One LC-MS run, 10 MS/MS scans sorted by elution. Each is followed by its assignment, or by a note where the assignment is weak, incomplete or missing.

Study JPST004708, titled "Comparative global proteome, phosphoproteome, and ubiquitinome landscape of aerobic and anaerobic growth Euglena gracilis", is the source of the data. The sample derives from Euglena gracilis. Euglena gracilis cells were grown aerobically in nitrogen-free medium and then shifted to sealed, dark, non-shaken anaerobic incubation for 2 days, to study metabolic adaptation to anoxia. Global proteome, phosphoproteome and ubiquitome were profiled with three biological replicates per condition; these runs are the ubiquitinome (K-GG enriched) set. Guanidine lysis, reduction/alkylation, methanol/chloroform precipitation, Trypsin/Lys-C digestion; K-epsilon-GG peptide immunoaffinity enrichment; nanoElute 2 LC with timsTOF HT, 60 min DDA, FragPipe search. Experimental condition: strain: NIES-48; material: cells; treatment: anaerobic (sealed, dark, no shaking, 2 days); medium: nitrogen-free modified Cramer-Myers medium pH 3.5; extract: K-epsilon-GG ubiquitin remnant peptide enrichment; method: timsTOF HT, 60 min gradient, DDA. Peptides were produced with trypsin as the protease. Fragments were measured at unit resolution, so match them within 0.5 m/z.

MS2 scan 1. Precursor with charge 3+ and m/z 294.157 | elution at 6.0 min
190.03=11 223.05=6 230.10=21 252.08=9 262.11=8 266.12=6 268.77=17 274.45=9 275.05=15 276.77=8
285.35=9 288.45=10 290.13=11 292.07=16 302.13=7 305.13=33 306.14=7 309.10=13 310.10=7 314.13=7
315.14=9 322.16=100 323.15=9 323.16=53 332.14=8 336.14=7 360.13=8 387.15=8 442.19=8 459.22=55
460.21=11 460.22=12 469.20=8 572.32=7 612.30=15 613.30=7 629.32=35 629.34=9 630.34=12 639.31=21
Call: NHGIHFR 0.98
Calculated mass: 879.4464 Da
Explained intensity: 52%
Source protein: Ribulose bisphosphate carboxylase large chain (rbcL, P00878)
Neutral mass: 879.449 Da
Identified fragments: 322.16 is y_2, 459.22 is y_3, 629.32 is y_5, 305.13 is y_2-NH3, 292.07 is b_3-NH3, 612.30 is y_5-NH3, 309.10 is b_3, 460.21 is y_3 isotope, 288.45 is precursor-H2O 3+, 315.14 is y_5 2+, 252.08 is b_2, 442.19 is y_3-NH3, 613.30 is y_5-NH3 isotope, 572.32 is y_4

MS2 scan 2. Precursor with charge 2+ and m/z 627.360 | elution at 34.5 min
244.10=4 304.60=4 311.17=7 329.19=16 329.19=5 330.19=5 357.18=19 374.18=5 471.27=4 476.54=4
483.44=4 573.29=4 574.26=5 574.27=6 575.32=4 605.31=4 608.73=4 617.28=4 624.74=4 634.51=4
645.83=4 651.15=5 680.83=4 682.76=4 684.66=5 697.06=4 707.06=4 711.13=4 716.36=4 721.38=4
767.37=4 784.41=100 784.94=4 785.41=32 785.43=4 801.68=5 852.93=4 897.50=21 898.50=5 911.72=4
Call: LSGVLPLAEAQR 0.90
Calculated mass: 1252.7139 Da
Explained intensity: 51%
Source protein: Pyruvate dehydrogenase [NADP(+)], mitochondrial (PNO, Q94IN5)
Neutral mass: 1252.705 Da
Identified fragments: 784.41 is y_7, 897.50 is y_8, 357.18 is b_4, 329.19 is a_4, 574.27 is y_5, 374.18 is y_3, 898.50 is y_8 isotope, 767.37 is y_7-NH3

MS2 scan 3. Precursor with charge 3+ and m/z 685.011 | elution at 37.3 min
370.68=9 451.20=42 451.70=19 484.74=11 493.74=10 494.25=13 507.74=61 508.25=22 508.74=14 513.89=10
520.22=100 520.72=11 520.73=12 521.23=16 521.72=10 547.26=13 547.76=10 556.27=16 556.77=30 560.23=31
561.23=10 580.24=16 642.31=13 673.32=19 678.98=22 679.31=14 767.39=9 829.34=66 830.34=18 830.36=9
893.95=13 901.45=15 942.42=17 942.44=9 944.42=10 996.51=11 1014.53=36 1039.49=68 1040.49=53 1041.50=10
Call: EHGVHIIDLPISYETSDK 0.90
Calculated mass: 2052.0164 Da
Explained intensity: 70%
Source protein: 2-oxoglutarate decarboxylase (2-ogdc, A0A2Z5WHY1)
Neutral mass: 2052.011 Da
Identified fragments: 520.22 is y_9 2+, 1039.49 is y_9, 829.34 is y_7, 507.74 is b_9 2+, 1040.49 is y_9 isotope, 451.20 is b_8 2+, 1014.53 is b_9, 560.23 is b_5, 556.77 is b_10 2+, 678.98 is precursor-H2O 3+, 673.32 is b_6, 830.34 is y_7 isotope, 942.42 is y_8, 901.45 is b_8, 893.95 is y_16 2+, 547.26 is b_10-H2O 2+, 642.31 is y_17 3+, 996.51 is b_9-H2O

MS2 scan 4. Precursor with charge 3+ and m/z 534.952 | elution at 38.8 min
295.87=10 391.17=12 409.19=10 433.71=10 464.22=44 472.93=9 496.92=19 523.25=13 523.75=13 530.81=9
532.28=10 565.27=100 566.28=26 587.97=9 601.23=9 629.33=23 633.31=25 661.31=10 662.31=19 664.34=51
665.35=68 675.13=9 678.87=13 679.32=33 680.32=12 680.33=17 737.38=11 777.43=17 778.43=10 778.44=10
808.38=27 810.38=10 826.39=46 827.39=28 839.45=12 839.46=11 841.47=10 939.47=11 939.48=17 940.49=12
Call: ELEHGIFLVTGPYK 0.99
Calculated mass: 1601.8453 Da
Explained intensity: 51%
Source protein: 60S large subunit ribosomal protein eL6 (A0A7L5NZW5)
Neutral mass: 1601.834 Da
Identified fragments: 565.27 is y_5, 664.34 is y_6, 826.39 is b_7, 464.22 is y_4, 679.32 is b_6, 827.39 is b_7 isotope, 808.38 is b_7-H2O, 939.48 is b_8, 777.43 is y_7, 940.49 is b_8 isotope, 680.32 is b_6 isotope, 737.38 is y_13 2+, 778.43 is y_7 isotope, 661.31 is b_6-H2O

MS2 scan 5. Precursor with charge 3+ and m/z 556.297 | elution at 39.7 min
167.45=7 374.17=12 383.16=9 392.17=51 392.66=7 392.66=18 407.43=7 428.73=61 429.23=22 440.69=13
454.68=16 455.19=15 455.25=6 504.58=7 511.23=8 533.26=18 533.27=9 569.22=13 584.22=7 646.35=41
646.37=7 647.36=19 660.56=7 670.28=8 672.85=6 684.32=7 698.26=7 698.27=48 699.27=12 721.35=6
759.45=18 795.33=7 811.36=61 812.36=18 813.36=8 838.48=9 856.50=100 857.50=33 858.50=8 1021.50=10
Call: GGLGHM[Oxidation]EIPLIADVTK 0.85 or other 0.15
Calculated mass: 1665.8760 Da
Explained intensity: 64%
Source protein: thioredoxin-dependent peroxiredoxin (prx1, W8VZ53)
Neutral mass: 1665.869 Da
Identified fragments: 856.50 is y_8, 811.36 is b_8, 428.73 is y_8 2+, 698.27 is b_7, 646.35 is y_6, 857.50 is y_8 isotope, 759.45 is y_7, 533.26 is y_5, 812.36 is b_8 isotope, 454.68 is b_9 2+, 569.22 is b_6, 699.27 is b_7 isotope, 1021.50 is b_10, 838.48 is y_8-H2O, 511.23 is b_10 2+, 670.28 is a_7

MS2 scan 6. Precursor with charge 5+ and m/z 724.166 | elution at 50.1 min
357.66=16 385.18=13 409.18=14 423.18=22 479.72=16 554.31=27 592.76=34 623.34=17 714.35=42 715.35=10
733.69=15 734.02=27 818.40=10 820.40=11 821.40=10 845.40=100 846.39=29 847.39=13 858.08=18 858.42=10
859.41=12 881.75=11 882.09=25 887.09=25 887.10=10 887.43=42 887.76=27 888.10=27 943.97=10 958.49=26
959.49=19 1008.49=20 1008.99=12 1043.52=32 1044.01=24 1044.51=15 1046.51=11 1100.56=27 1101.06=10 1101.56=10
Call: VQRAVC[Carbamidomethyl]MISNSTAIAEVFARIDHKFDLM[Oxidation]YSK 0.90
Calculated mass: 3615.8000 Da
Explained intensity: 60%
Neutral mass: 3615.794 Da
Identified fragments: 845.40 is b_7, 887.43 is y_23 3+, 714.35 is b_6, 592.76 is y_9 2+, 1043.52 is y_17 2+, 846.39 is b_7 isotope, 1100.56 is y_18 2+, 734.02 is y_18 3+, 554.31 is b_5, 958.49 is b_8, 423.18 is b_7 2+, 1008.49 is y_16 2+, 959.49 is b_8 isotope, 479.72 is b_8 2+, 357.66 is b_6 2+, 820.40 is y_21 3+ or y_13 2+, 943.97 is y_15 2+, 715.35 is b_6 isotope

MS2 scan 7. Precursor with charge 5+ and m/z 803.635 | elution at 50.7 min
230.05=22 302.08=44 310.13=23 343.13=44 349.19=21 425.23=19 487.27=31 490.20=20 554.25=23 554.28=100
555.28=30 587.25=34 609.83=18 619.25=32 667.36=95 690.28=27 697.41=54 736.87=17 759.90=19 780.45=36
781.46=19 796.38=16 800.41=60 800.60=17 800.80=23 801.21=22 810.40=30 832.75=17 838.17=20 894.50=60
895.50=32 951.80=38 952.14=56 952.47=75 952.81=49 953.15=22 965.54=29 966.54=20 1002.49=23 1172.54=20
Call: AAEIKNGRLAM[Oxidation]IGMFGLEVQNHVTAQGPVANLIEHLR 0.55 or AAEIKNGRLAMIGM[Oxidation]FGLEVQNHVTAQGPVANLIEHLR 0.35
Neutral mass: 4013.139 Da
Identified fragments, assuming the first: 554.28 is y_4, 667.36 is y_5, 894.50 is y_7, 952.14 is b_27 3+, 343.13 is b_7 2+, 780.45 is y_6, 895.50 is y_7 isotope, 555.28 is y_4 isotope, 810.40 is b_15 2+, 965.54 is y_8, 966.54 is y_8 isotope, 781.46 is y_6 isotope, 425.23 is y_3, 759.90 is y_14 2+, 609.83 is y_11 2+, 736.87 is b_14 2+, 832.75 is b_23 3+

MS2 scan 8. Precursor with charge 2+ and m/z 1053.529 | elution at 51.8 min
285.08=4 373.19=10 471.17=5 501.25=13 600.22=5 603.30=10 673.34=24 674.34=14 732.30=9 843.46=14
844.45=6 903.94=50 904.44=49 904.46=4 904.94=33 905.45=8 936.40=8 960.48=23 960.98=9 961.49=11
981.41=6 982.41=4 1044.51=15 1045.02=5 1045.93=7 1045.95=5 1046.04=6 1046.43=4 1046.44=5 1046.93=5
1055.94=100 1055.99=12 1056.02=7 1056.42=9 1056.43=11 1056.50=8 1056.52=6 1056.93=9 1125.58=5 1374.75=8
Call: GELPGDYGFDVLGLATQPTR 0.90
Calculated mass: 2105.0429 Da
Explained intensity: 36%
Source protein: Chloroplast light-harvesting complex II protein Lhcbm3 (A4QPH9)
Neutral mass: 2105.043 Da
Identified fragments: 903.94 is y_17 2+, 673.34 is y_6, 960.48 is y_18 2+, 1044.51 is precursor-H2O 2+, 843.46 is y_8, 674.34 is y_6 isotope, 501.25 is y_4, 373.19 is y_3, 732.30 is b_7, 936.40 is b_9, 1374.75 is y_13, 844.45 is y_8 isotope

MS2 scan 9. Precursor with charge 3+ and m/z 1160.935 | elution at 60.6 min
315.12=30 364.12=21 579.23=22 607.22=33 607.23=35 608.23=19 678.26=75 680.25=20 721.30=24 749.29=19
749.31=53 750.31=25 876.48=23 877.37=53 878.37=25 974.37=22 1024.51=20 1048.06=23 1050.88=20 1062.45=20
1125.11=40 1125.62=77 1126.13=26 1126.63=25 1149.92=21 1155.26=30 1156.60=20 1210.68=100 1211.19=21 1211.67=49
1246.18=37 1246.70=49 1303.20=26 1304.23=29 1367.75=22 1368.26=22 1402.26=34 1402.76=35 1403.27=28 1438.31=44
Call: GAWYEAAQNAGIGVNEVAVFTAAYGVVEVARGLK 0.90
Calculated mass: 3479.7838 Da
Explained intensity: 48%
Source protein: Chloroplast light-harvesting complex I protein (Lhca5, A8HPC6)
Neutral mass: 3479.783 Da
Identified fragments: 1125.62 is y_22 2+, 678.26 is b_6, 877.37 is b_8, 749.31 is b_7, 1246.18 is y_25 2+, 607.23 is b_5, 1402.26 is y_28 2+, 1155.26 is precursor-H2O 3+, 315.12 is b_3, 1303.20 is y_26 2+, 878.37 is b_8 isotope, 750.31 is b_7 isotope, 721.30 is a_7, 876.48 is y_17 2+, 974.37 is b_9-NH3, 579.23 is a_5, 1062.45 is b_10, 1024.51 is b_20 2+

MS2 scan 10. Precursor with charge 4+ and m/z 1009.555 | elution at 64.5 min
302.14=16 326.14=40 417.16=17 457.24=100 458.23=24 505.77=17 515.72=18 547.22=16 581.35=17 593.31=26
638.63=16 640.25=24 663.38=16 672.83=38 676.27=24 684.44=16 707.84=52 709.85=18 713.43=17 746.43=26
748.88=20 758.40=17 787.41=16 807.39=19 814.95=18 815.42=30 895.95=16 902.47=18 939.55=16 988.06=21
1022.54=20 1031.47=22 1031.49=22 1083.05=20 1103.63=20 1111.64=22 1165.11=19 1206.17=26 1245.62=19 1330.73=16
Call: YFTTYLSTAPVVAVLWFTLTASLLIEINRFFPDIL 0.60 or other 0.40
Neutral mass: 4034.191 Da
Identified fragments: 457.24 is y_4, 707.84 is b_13 2+, 672.83 is b_12 2+, 458.23 is y_4 isotope, 676.27 is b_5, 1031.47 is b_18 2+ or b_9-NH3, 988.06 is y_17 2+, 1245.62 is y_10-H2O